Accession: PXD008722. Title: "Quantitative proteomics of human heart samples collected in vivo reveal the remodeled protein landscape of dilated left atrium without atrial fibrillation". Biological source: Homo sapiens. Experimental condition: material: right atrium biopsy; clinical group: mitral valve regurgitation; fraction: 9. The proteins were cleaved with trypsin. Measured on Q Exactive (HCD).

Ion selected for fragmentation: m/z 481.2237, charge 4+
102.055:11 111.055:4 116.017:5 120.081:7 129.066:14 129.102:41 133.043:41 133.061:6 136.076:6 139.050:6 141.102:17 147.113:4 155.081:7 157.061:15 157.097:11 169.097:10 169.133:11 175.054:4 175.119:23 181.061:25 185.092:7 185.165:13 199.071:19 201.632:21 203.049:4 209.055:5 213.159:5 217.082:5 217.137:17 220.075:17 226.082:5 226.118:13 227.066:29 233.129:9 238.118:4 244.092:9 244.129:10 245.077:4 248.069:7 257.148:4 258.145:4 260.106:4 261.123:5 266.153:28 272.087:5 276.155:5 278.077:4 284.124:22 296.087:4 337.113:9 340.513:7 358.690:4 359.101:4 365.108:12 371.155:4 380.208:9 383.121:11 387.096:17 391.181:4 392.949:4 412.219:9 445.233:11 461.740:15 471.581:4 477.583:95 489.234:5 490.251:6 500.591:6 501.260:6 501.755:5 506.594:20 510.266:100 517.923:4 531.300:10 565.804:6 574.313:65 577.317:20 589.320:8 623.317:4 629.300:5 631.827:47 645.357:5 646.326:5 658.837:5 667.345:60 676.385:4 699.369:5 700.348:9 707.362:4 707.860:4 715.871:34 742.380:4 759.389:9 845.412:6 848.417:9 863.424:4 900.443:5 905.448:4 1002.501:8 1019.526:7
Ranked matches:
#1 EDC[+57.0215]SPADKPYIDEARR 0.99
PTMs: carbamidomethylation on C3
Chemical formula: C79H124N24O30S
Theoretical neutral mass: 1920.8636 Da
Protein's organism: Homo sapiens
Residues whose order the peaks leave open: E1-D2, A14-R15
Identified fragments:
m/z 175.119: y1
m/z 201.632: y3^2
m/z 531.300: y4
m/z 266.153: y4^2
m/z 646.326: y5
m/z 380.208: y6^2
m/z 461.740: y7^2
m/z 1019.526: y8
m/z 510.266: y8^2
m/z 340.513: y8^3
m/z 574.313: y9^2
m/z 631.827: y10^2
m/z 667.345: y11^2
m/z 445.233: y11^3
m/z 715.871: y12^2
m/z 477.583: y12^3
m/z 759.389: y13^2
m/z 506.594: y13^3
m/z 245.077: b2
m/z 257.148: y4-H2O^2
m/z 629.300: y5-NH3
m/z 742.380: y6-NH3
m/z 905.448: y7-NH3
m/z 1002.501: y8-NH3
m/z 501.260: y8-H2O^2
m/z 501.755: y8-NH3^2
m/z 565.804: y9-NH3^2
m/z 623.317: y10-NH3^2
m/z 658.837: y11-NH3^2
m/z 707.362: y12-NH3^2
m/z 227.066: b2-H2O
m/z 387.096: b3-H2O
m/z 102.055: a1
m/z 217.082: a2
m/z 141.102: int. PA-CO
m/z 157.097: int. SP-CO
m/z 169.097: int. PA
m/z 185.092: int. SP
m/z 220.075: int. C[+57.0215]S-CO
m/z 233.129: int. PY-CO
m/z 244.129: int. DK
m/z 248.069: int. C[+57.0215]S
m/z 261.123: int. PY
m/z 284.124: int. PAD
m/z 371.155: int. SPAD
m/z 412.219: int. PADK
m/z 489.234: int. PYID
m/z 133.043: imm C(cam)
m/z 136.076: imm Y
m/z 707.860: y12-NH3^2+i